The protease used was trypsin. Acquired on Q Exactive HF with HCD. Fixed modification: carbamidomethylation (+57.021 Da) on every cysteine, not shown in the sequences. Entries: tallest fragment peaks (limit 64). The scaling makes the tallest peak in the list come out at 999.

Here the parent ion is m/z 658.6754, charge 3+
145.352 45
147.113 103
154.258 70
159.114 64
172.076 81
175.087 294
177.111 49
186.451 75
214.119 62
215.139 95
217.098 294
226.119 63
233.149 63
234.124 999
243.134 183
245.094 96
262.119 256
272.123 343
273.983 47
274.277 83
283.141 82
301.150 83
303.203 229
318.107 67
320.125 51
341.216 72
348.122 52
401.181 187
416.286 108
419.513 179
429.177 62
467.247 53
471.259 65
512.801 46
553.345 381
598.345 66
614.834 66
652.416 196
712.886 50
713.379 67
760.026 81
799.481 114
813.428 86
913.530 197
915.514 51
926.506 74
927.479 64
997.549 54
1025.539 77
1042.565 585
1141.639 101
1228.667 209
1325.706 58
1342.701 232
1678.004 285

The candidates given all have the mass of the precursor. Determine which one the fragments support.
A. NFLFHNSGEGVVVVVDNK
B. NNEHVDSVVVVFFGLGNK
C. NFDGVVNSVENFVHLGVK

C, that is, NFDGVVNSVENFVHLGVK.

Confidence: secure, 99%
Peaks accounted for: 147.11 [y1], 303.20 [y3], 416.29 [y4], 553.35 [y5], 652.42 [y6], 799.48 [y7], 913.53 [y8], 1042.57 [y9], 1141.64 [y10], 1228.67 [y11], 614.83 [y11++], 1342.70 [y12], 262.12 [b2], 1025.54 [y9-NH3], 712.89 [y13-NH3++], 245.09 [b2-NH3], 234.12 [a2], 214.12 [internal VN], 272.12 [internal DGV], 283.14 [internal VNS-H2O], 301.15 [internal VNS], 320.13 [internal FDG]